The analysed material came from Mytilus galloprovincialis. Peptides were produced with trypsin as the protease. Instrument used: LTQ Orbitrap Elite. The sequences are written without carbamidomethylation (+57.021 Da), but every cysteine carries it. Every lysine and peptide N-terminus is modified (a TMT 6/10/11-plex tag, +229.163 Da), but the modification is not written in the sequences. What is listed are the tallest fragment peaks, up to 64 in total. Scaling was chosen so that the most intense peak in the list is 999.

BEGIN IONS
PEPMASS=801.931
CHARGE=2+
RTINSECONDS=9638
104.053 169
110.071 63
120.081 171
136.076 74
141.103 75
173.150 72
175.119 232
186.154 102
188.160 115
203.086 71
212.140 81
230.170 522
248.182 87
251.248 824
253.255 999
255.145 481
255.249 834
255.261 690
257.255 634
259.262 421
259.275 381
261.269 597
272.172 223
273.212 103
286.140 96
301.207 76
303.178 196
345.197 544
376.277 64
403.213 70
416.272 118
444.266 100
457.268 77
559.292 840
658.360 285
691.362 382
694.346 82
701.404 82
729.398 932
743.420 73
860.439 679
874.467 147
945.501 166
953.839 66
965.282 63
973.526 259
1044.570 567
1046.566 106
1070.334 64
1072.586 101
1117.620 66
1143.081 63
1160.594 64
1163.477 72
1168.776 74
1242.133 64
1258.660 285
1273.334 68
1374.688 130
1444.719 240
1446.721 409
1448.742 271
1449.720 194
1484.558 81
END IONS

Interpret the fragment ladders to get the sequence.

The uncharged mass of the precursor at m/z 801.931 (2+) is 1601.847 Da.

The y series goes from the C-terminus, and its starting value is water plus a proton (19.018):
y1 175.119: +156.101 = R
y2 272.172: +97.053 = P
y3 403.213: +131.041 = M
y(n) 743.420: +340.207 = a gap (residues unknown)
y(n) 874.467: +131.047 = M
y(n) 945.501: +71.034 = A
y(n) 1044.570: +99.069 = V
y(n) 1258.660: +214.090 = tentatively D + V, order unknown
Whole peptide (MH+) minus the last y ion: 344.19 = D with the terminal +229.16

b ions in order from the N-terminus, measured from a proton (1.007):
b1 345.197: +344.190 = D with the terminal +229.16
b2 444.266: +99.069 = V
b3 559.292: +115.026 = D
b4 658.360: +99.068 = V
b5 729.398: +71.038 = A
b6 860.439: +131.041 = M
b7 973.526: +113.087 = L/I
b8 1072.586: +99.060 = V

Across the two ladders, b 1072.586 to the complement of y 403.213: 128.06 = tentatively Q, or A + G, order unknown

Sequence with mass gaps: DVDVAMLV{128.06}MPR. Mass does not tell L from I, so L stands for either.

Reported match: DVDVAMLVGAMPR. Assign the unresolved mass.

The gap of 128.06 is GA, calculated 128.059.
Calculated mass 1601.847 Da; observed 1601.847 Da.

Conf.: 99%
Annotation:
- imm. M, 104.053
- y1, 175.119
- intact tag, 230.170
- y2-NH3, 255.145
- y2, 272.172
- int. DVA, 286.140
- b1, 345.197
- y3, 403.213
- a2, 416.272
- b2, 444.266
- b3, 559.292
- b4, 658.360
- a5, 701.404
- b5, 729.398
- y7, 743.420
- b6, 860.439
- y8, 874.467
- y9, 945.501
- b7, 973.526
- y10, 1044.570
- b8, 1072.586
- y12, 1258.660